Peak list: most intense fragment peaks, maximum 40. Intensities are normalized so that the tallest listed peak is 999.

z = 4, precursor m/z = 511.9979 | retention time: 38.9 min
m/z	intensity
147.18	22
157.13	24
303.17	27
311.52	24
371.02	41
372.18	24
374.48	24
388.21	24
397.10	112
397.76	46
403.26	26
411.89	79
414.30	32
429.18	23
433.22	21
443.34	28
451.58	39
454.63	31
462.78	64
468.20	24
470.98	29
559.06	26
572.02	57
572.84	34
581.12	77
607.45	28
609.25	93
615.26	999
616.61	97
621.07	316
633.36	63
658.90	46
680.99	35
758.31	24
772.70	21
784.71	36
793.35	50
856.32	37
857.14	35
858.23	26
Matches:
  ALEQKDEASEQDKAPEEK (0.98)
Mods: none; Formula: C84H137N23O36; Calculated mass: 2043.9597 Da; Matched intensity: 52%; Bonds covered: 5 of 17; Protein's organism: Bos taurus
Identified fragments:
y1 147.18
a2 157.13
b11 2+ 615.26
y11 2+ 616.61
y16 3+ 621.07
y12 2+ 680.99

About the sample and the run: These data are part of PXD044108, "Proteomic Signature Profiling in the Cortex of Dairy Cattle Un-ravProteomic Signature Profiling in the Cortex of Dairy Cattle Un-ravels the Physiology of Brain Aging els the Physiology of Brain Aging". This sample is of Bos taurus origin. The sample: material: brain cortex; health: healthy; treatment: aged (16-24 years). Enzyme used for proteolysis: trypsin. Recorded with CID fragmentation (instrument: LTQ Orbitrap). MS2 resolution: low (0.5 m/z tolerance).